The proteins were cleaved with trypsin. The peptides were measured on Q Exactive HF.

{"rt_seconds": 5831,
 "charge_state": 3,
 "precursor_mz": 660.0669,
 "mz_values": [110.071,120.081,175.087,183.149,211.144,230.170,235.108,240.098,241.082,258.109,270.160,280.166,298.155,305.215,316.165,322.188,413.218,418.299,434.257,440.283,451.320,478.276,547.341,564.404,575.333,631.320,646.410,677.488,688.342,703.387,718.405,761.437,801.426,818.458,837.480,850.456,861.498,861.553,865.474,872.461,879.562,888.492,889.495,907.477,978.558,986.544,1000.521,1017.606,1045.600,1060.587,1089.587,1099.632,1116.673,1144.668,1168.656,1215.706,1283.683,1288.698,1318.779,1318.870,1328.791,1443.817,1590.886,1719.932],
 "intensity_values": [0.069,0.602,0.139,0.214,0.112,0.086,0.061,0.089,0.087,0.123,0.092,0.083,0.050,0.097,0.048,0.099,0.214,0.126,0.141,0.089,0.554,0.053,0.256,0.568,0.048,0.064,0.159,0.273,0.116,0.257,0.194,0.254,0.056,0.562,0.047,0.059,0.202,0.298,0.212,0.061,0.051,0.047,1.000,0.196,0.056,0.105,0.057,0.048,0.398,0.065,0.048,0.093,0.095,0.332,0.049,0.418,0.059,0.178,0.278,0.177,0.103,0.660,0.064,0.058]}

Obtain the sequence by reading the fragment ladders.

In neutral form, the 3+ precursor at m/z 660.0669 has a mass of 1977.179 Da.

y fragments, read from the C-terminus, starting with one water and one proton (19.018):
y1 451.320: +432.302 = K(+304.21)
y2 564.404: +113.084 = L/I
y3 677.488: +113.084 = L/I
y? 879.562: +202.074 = a gap that may be A + M, or D + S (this step gives no order)
Mass difference, last y ion to MH+: 1098.62 = a stretch of undetermined residues

Series: b; read from: N-terminus; start: a proton (1.007):
b1 434.257: +433.250 = E with the terminal +304.21
b2 547.341: +113.084 = L/I
b3 646.410: +99.069 = V
b4 761.437: +115.027 = D
b5 818.458: +57.021 = G
b6 889.495: +71.037 = A
b7 986.544: +97.049 = P
b8 1099.632: +113.088 = L/I

Reading, N- to C-terminus: [TMTpro]-ELVDGAPL[202.074 Da]LLK[TMTpro] (unresolved stretches are given as masses). Each L may be isoleucine.

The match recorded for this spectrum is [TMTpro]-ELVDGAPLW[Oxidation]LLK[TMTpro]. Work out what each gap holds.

202.074 = W[Oxidation] (calculated 202.074)
Peptide mass: 1977.180 Da (calculated).

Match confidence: probable, 90%
Fragment ions:
m/z 889.495: b6
m/z 564.404: y2
m/z 818.458: b5
m/z 451.320: y1
m/z 861.553: y4-H2O
m/z 677.488: y3
m/z 547.341: b2
m/z 761.437: b4
m/z 413.218: int. PLW[Oxidation]
m/z 861.498: a6
m/z 646.410: b3
m/z 434.257: b1
m/z 986.544: b7
m/z 305.215: intact tag
m/z 1099.632: b8
m/z 440.283: y4++
m/z 879.562: y4